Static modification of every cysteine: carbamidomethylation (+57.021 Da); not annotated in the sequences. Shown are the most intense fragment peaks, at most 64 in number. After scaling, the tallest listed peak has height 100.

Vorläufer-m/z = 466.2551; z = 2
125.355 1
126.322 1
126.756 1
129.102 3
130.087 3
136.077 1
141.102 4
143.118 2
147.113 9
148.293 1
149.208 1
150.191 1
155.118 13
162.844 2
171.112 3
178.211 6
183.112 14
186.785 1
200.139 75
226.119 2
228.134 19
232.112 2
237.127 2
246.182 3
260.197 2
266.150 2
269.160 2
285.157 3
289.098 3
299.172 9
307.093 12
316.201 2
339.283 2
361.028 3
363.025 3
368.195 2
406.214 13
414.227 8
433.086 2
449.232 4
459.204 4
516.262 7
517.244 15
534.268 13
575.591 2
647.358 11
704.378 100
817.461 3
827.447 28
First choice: NLGIQCVK
ID confidence: 99%
PTMs: only the fixed ones; Molecular formula: C39H70N12O12S; Cleavages seen: 7 of 7; Neutral mass: 930.496 Da
Ion assignments: 129.102 = y1-18, 130.087 = y1-17, 143.118 = LG-28 internal, 147.113 = y1, 171.112 = LG internal, 200.139 = a2, 228.134 = b2, 246.182 = y2, 285.157 = b3, 289.098 = QC internal, 299.172 = GIQ internal, 406.214 = y3, 459.204 = GIQC internal, 516.262 = y4-18, 517.244 = y4-17, 534.268 = y4, 647.358 = y5, 704.378 = y6, 817.461 = y7

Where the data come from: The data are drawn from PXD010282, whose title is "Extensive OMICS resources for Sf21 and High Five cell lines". The study covers Spodoptera frugiperda and Trichoplusia ni. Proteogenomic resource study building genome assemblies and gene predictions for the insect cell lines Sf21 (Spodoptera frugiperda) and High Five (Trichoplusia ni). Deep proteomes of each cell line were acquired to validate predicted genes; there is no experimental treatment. Conditions of this sample: strain: High Five; material: cells; extract: tryptic peptides, high pH reversed-phase prefractionated; method: MaxQuant Andromeda peak list, HCD FTMS. Proteins were subjected to digestion with trypsin. Peaks come from MaxQuant's processed lists, in which most multiply charged fragments are given as 1+.